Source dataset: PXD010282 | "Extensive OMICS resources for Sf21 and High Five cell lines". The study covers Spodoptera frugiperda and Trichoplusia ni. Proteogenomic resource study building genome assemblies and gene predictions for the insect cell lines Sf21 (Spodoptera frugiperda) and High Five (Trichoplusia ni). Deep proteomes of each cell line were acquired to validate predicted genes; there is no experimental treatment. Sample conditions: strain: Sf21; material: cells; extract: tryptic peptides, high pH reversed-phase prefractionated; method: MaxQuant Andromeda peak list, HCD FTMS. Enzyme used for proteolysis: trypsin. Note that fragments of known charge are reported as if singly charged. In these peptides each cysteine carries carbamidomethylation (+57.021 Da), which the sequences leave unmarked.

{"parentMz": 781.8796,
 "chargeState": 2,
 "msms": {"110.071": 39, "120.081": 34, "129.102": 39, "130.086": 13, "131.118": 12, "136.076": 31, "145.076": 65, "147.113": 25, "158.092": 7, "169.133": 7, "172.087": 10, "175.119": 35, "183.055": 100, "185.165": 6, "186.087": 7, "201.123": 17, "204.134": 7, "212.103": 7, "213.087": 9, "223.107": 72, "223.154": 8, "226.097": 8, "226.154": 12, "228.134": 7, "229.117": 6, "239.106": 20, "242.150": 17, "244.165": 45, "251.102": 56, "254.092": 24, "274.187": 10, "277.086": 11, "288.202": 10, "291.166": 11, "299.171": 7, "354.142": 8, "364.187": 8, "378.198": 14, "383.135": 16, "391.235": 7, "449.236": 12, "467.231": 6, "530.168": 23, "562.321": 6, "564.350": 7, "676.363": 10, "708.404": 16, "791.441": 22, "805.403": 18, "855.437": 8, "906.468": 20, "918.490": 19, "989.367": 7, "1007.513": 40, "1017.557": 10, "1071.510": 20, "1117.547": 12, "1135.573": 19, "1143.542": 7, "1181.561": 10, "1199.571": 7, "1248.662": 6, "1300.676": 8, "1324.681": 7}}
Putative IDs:
  SYLQTDM(ox)GSYLLR (prob. 99%)
Mods: oxidation on M7 | Calculated monoisotopic mass: 1561.7446 Da | Intensity explained: 34% | Bond coverage: 8 of 12 | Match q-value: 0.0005 | Residues whose order the peaks leave open: S1-Y2, T5-D6, G8-S9, Y10-L11
What each peak is:
- immonium Y, 136.076
- y1-NH3, 158.092
- y1, 175.119
- a2, 223.107
- b2, 251.102
- y2, 288.202
- b3, 364.187
- y4, 564.350
- y6, 708.404
- y7-CH4SO, 791.441
- y7, 855.437
- y8-CH4SO, 906.468
- y9-CH4SO, 1007.513
- y9, 1071.510
- y10-CH4SO, 1135.573
- y10-H2O, 1181.561
- y10, 1199.571
- y11-CH4SO, 1248.662